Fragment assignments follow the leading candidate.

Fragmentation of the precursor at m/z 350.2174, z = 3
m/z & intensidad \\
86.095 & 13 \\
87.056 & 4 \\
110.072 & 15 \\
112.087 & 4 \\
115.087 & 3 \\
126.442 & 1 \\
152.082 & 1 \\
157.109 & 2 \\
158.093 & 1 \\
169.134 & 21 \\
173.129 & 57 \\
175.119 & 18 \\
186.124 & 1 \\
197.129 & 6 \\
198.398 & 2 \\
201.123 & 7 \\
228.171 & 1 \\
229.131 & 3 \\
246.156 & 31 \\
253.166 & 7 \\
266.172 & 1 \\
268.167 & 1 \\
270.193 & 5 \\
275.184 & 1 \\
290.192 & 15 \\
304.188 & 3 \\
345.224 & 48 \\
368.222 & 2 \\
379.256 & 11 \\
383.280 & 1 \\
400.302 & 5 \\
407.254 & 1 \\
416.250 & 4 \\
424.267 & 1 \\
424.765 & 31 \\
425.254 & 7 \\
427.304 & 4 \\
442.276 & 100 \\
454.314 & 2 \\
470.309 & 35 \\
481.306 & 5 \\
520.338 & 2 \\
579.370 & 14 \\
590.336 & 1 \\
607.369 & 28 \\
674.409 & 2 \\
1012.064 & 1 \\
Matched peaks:
y1 +R	175.119
y2 +A	246.156
y3 +V	345.224
y4 +P	442.276
y6^2+ +RH	368.222
y7^2+ +L	424.765
y8^2+ +L	481.306
b2 +SL	201.123
b4 +LR	470.309
b5 +H	607.369
b5^2+	304.188
y1-18	157.109
y1-17	158.093
y2-17	229.131
y4-18	424.267
y4-17	425.254
y7-17^2+	416.250
b5-17	590.336
a2	173.129
a5	579.370
internal PV-28	169.134
internal PV	197.129
internal PVA	268.167
internal LR	270.193
internal LLR	383.280
internal LRH	407.254
internal LLRH	520.338
Imm-L/I	86.095
Imm-H	110.072
Imm-R-17	112.087
Proposed peptide: SLLRHPVAR
Probability correct: 0.99
Other possibilities: none
Modified residues: none
Precursor mass error: +0.2 ppm
From protein: Transketolase-like pyrimidine-binding domain-containing protein (SMACR_04160, A0A8S8ZP83)
Position in protein: 293-301
Precursor neutral mass: 1047.630 Da

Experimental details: The origin of the sample is Sordaria macrospora. The sample: strain: R19027 (wild type); genotype: wild type; genome: PRJNA391581; material: mycelium; time: 7 days; medium: BMM liquid medium; method: trypsin digestion, pH 8. Proteins were cut into peptides with trypsin.